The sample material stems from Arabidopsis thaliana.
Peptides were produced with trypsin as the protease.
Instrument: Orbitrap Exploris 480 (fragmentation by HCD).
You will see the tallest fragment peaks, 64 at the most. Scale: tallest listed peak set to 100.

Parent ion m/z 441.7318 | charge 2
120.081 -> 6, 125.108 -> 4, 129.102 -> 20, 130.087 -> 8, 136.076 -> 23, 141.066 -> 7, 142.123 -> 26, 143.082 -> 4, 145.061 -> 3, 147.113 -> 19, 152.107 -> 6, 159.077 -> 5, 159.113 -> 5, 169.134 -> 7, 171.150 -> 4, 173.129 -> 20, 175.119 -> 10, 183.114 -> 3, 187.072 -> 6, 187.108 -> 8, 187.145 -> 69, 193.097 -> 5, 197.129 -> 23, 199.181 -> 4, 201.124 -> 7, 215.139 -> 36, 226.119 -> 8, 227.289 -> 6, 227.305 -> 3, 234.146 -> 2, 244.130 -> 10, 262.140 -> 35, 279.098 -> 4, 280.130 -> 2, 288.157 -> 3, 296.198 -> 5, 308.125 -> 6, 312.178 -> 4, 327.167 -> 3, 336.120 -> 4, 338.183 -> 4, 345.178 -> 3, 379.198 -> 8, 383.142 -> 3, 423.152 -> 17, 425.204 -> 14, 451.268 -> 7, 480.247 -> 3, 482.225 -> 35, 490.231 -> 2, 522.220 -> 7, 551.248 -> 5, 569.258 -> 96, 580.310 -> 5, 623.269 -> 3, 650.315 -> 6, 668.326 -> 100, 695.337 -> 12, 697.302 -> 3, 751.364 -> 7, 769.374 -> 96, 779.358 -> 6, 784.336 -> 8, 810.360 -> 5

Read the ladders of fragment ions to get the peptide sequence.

The precursor's neutral mass is 881.449 Da, given m/z 441.7318 and charge 2+.

Starting from water plus a proton (19.018), the y series reads from the C-terminus:
y1 147.113: +128.095 = K
y2 262.140: +115.027 = D
y3 425.204: +163.064 = Y
y4 482.225: +57.021 = G
y5 569.258: +87.033 = S
y6 668.326: +99.068 = V
y7 769.374: +101.048 = T
From the last y ion up to MH+: 113.08 = L/I

The spectrum matches ITVSGYDK, whose calculated mass is 881.449 Da. The masses do not tell L from I, so that choice is not read from the ladders.

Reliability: 99%
Fragment matches: 147.113 = y1 | 262.140 = y2 | 425.204 = y3 | 482.225 = y4 | 569.258 = y5 | 668.326 = y6 | 769.374 = y7 | 215.139 = b2 | 129.102 = y1-18 | 130.087 = y1-17 | 244.130 = y2-18 | 551.248 = y5-18 | 650.315 = y6-18 | 751.364 = y7-18 | 197.129 = b2-18 | 296.198 = b3-18 | 187.145 = a2 | 145.061 = internal SG | 159.113 = internal VS-28 | 173.129 = internal TV-28 | 183.114 = internal TV-18 | 187.108 = internal VS | 201.124 = internal TV | 279.098 = internal YD | 288.157 = internal TVS | 308.125 = internal SGY | 336.120 = internal GYD | 345.178 = internal TVSG | 423.152 = internal SGYD | 136.076 = immonium Y